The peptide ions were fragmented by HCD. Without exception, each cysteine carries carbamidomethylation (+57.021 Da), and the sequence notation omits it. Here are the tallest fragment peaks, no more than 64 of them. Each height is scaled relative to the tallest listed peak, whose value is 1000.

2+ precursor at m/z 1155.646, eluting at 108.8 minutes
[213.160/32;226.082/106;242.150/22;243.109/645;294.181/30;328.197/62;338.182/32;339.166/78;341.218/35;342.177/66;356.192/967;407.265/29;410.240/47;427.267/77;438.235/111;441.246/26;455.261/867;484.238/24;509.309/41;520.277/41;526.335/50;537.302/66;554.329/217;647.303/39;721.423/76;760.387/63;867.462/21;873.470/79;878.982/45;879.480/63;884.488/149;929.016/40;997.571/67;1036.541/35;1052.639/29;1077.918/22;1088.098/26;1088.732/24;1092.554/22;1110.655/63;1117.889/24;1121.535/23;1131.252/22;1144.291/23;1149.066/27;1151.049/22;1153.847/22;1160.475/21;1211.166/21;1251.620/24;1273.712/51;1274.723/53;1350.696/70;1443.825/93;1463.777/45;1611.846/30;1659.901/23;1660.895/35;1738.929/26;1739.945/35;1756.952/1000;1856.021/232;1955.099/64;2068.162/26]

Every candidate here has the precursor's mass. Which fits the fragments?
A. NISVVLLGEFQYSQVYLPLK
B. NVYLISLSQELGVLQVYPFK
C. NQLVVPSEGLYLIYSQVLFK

C

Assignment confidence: high, 99%
Identified fragments:
ion	m/z
internal LV	213.160
b2-NH3	226.082
internal QL	242.150
b2	243.109
y2	294.181
a3	328.197
b3-H2O	338.182
b3-NH3	339.166
internal QLV	341.218
b3	356.192
y3	407.265
a4	427.267
b4-NH3	438.235
b4	455.261
internal PSEGL	484.238
a5	526.335
b5-NH3	537.302
b5	554.329
internal PSEGLY	647.303
y6	721.423
b8	867.462
y15^2	878.982
y15^2 isotope	879.480
y7	884.488
y8	997.571
y9	1110.655
y10	1273.712
y10 isotope	1274.723
y12	1443.825
y14	1659.901
y14 isotope	1660.895
y15-H2O	1738.929
y15-H2O isotope	1739.945
y15	1756.952
y16	1856.021
y17	1955.099
y18	2068.162